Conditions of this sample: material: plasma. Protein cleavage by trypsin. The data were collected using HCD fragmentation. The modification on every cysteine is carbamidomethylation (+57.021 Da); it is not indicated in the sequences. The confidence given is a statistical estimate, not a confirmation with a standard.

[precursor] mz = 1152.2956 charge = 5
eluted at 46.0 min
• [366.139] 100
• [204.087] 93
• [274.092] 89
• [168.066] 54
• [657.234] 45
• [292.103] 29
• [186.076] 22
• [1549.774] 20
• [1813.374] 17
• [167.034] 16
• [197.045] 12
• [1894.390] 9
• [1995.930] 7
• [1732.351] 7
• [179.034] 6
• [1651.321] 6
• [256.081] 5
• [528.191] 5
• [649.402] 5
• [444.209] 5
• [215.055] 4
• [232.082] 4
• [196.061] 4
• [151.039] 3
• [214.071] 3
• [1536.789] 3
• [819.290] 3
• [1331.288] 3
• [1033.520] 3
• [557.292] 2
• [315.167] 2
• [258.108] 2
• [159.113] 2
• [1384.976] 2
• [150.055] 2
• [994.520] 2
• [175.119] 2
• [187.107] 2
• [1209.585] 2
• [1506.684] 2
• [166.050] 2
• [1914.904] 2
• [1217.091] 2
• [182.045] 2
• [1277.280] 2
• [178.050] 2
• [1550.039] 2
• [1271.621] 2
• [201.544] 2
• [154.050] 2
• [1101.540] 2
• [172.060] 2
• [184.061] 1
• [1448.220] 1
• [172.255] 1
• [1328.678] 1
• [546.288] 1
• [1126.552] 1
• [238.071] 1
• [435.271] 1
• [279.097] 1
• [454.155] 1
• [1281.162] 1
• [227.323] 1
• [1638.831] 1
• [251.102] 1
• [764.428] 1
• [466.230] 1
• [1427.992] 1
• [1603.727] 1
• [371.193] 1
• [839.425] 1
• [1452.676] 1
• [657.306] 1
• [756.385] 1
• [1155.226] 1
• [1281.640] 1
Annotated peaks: 159.113 a2, 168.066 HexNAc-2H2O, 175.119 y1, 186.076 HexNAc-H2O, 187.107 b2, 204.087 HexNAc, 258.108 int QE, 274.092 NeuAc-H2O, 292.103 NeuAc, 315.167 b3, 366.139 HexHexNAc, 371.193 int QEI, 435.271 y3, 444.209 b4, 528.191 Hex2HexNAc, 557.292 b5, 649.402 y5, 657.234 HexHexNAcNeuAc, 756.385 b7, 764.428 y6, 839.425 b8-H2O, 994.520 y8, 1033.520 Y1^3+, 1155.226 Y3^3+, 1448.220 Y0^2+, 1549.774 Y1^2+, 1651.321 Y2^2+, 1813.374 Y4^2+, 1894.390 Y5^2+
Assignment: SVQEIQATFFYFTPN[+2861.0001]KTEDTIFLR at M+1
Estimated probability: 90%
Formula: C244H375N39O119
Calculated monoisotopic mass: 5755.4491 Da
Intensity explained: 80%
Bonds covered: 10 of 23